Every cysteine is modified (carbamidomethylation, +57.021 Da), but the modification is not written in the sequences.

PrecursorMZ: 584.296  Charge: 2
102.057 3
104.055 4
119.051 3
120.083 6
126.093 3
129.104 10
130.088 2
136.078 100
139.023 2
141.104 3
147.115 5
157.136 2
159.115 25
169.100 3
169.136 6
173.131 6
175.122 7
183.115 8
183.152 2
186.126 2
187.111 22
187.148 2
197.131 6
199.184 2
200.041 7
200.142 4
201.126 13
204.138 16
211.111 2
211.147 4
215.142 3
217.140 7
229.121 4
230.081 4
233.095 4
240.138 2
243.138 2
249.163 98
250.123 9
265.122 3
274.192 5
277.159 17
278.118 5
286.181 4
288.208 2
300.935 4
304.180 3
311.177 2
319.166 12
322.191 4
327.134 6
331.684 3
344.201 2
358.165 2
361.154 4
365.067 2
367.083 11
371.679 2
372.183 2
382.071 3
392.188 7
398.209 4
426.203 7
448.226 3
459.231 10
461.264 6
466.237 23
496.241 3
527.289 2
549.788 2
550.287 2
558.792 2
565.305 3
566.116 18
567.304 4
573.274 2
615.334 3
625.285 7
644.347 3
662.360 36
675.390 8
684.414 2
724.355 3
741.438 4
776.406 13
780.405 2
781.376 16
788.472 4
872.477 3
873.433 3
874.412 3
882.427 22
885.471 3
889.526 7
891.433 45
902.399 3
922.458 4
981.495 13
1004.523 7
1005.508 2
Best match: YIDNPVFDGK
How sure: very high, 99%
Alternative assignments: n/a
Modifications: none; Molecular formula: C54H78N12O17; Explained intensity: 60%; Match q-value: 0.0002; Organism: Brochothrix thermosphacta; Precursor neutral mass: 1166.577 Da
Marked peaks: imm(F) = 120.083; y1-H2O = 129.104; y1-NH3 = 130.088; imm(Y) = 136.078; y1 = 147.115; PV-CO internal = 169.136; y2-H2O = 186.126; y2-NH3 = 187.111; PV internal = 197.131; ID-CO internal = 201.126; y2 = 204.138; ID internal = 229.121; DN internal = 230.081; a2 = 249.163; b2 = 277.159; NPV internal = 311.177; y3 = 319.166; DNP internal = 327.134; y6++ = 331.684; PVF internal = 344.201; b3 = 392.188; DNPV internal = 426.203; y4-H2O = 448.226; PVFD internal = 459.231; y4 = 466.237; y5 = 565.305; y6-H2O = 644.347; y6 = 662.360; y7 = 776.406; y8-NH3 = 874.412; y8 = 891.433; y9 = 1004.523

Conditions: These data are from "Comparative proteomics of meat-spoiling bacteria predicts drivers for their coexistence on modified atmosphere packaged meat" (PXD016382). Sample details: material: bacterial cells; medium: meat simulation medium; time: exponential growth phase. Cleavage enzyme: trypsin. Spectra were acquired by HCD fragmentation; the instrument was Q Exactive HF-X.